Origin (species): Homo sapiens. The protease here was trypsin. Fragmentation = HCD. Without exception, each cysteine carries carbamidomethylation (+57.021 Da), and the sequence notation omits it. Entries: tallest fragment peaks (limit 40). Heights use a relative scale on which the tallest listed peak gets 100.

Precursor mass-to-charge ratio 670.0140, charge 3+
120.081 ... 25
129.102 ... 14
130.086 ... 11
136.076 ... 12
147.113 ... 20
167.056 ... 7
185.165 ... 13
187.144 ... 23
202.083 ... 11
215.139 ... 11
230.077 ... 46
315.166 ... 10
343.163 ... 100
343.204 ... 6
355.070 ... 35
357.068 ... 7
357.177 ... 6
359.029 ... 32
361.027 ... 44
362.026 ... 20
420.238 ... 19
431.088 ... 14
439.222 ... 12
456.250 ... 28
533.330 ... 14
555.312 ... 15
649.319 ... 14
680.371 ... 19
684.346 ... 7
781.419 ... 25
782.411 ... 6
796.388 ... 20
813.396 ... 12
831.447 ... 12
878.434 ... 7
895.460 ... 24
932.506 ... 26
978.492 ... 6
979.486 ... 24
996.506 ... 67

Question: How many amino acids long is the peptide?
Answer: The peptide has 19 residues.

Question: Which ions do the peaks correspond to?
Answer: b(3) = 343.163, y(9) = 996.506, b(2) = 230.077, b(4) = 456.250, y(9)-CH4SO = 932.506, y(7) = 781.419, y(9)-NH3 = 979.486, y(8) = 895.460, y(1) = 147.113, y(6) = 680.371, b(5) = 555.312, y(5) = 533.330, y(1)-H2O = 129.102, b(4)-NH3 = 439.222, a(2) = 202.083, y(4)-NH3 2+ = 215.139, y(1)-NH3 = 130.086, a(3) = 315.166, y(8)-NH3 = 878.434, VAAD internal = 357.177, y(9)-H2O = 978.492

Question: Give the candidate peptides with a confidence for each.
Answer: NDLLVAADSITNTM[Oxidation]SSLVK (99%)

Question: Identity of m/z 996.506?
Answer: The peak at m/z 996.506 comes from y(9), that is, the last 9 residues (TNTMSSLVK), charge 1+.

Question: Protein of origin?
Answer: Dystrobrevin alpha (DTNA, Q9Y4J8), residues 615 to 633 (not unique: other genes encoding it, 1).

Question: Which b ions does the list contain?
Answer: b2, b3, b4 and b5.

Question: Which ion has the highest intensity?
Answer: m/z 343.163 is labelled b(3), which refers to the first 3 residues (NDL), charge 1+.